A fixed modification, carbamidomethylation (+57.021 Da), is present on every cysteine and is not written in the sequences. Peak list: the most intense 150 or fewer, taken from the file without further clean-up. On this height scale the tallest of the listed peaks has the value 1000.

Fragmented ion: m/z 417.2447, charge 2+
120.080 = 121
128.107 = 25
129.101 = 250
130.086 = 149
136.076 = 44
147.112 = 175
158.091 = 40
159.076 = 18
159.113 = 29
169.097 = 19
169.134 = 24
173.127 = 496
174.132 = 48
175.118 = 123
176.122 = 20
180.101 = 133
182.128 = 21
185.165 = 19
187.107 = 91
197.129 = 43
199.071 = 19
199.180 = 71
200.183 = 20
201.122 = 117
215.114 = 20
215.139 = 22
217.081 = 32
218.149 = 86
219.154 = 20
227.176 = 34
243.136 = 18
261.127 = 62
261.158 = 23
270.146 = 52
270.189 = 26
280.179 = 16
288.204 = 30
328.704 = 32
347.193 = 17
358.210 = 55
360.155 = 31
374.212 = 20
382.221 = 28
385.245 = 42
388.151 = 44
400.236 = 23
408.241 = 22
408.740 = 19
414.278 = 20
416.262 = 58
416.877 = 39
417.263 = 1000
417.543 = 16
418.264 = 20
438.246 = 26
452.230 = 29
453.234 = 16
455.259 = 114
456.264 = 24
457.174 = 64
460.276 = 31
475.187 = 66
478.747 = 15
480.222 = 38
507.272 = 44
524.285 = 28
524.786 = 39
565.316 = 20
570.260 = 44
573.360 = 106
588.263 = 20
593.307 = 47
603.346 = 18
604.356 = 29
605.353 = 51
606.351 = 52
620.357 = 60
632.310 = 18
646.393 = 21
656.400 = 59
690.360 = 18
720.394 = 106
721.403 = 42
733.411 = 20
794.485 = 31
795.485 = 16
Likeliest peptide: IM[Oxidation]LLEAK
Estimated confidence: 50%
Lower-ranked matches: IM[Oxidation]LIEAK [50%]
The I/L forms fit the peaks equally well.
Marked peaks, assuming the first:
129.101 y1-H2O
130.086 y1-NH3
147.112 y1
197.129 b2-CH4SO
201.122 y2-NH3
218.149 y2
219.154 y2 13C
261.127 b2
347.193 y3
374.212 b3
385.245 precursor-CH4SO++
408.241 precursor-H2O++
408.740 precursor-H2O++ 13C
460.276 y4
573.360 y5
656.400 y6-CH4SO
720.394 y6
721.403 y6 13C

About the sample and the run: The sample was sourced from Caenorhabditis elegans. Recorded for this sample: material: embryos; treatment: heat stress (26 °C); extract: GFP-Trap immunoprecipitation. Digested with trypsin. Instrument: Orbitrap Exploris 480, HCD.